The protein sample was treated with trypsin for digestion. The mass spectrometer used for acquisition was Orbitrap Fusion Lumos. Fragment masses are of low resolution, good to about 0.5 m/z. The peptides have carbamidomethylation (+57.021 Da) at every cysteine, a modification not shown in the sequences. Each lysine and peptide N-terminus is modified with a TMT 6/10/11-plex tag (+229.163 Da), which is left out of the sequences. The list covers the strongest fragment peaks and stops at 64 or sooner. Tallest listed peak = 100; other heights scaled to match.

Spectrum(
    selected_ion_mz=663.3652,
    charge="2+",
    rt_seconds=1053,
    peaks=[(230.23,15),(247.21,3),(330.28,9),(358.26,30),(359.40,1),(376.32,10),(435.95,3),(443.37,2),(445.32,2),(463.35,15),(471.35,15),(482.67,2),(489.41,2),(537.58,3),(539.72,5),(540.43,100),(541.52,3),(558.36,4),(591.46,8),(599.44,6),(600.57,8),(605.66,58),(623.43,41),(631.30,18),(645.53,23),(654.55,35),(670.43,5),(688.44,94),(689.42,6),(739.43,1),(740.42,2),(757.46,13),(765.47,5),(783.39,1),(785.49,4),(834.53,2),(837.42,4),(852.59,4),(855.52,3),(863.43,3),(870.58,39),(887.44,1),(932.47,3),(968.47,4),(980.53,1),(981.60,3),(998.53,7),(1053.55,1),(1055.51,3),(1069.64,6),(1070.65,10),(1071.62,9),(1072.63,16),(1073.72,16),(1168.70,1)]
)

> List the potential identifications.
{"QLS[+79.9663]PQSK": 0.99}

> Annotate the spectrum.
a1	330.28
b1	358.26
b1 13C	359.40
y1	376.32
y6-H3PO4(2+)	435.95
a2	443.37
y2-H2O	445.32
y2	463.35
b2	471.35
b3-H3PO4	540.43
b3-H3PO4 13C	541.52
y3	591.46
parent-H2O(2+)	654.55
y4-H2O	670.43
y4	688.44
y4 13C	689.42
y5-H3PO4	757.46
b5-H3PO4	765.47
y5-H2O	837.42
b6-H3PO4	852.59
y5	855.52
b5	863.43
y6-H3PO4	870.58
b6-H2O	932.47
y6	968.47

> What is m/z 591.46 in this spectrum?
Identity of m/z 591.46: y3 - the last 3 residues (QSK), charge 1+.

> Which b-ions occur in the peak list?
b1, b2 and b5.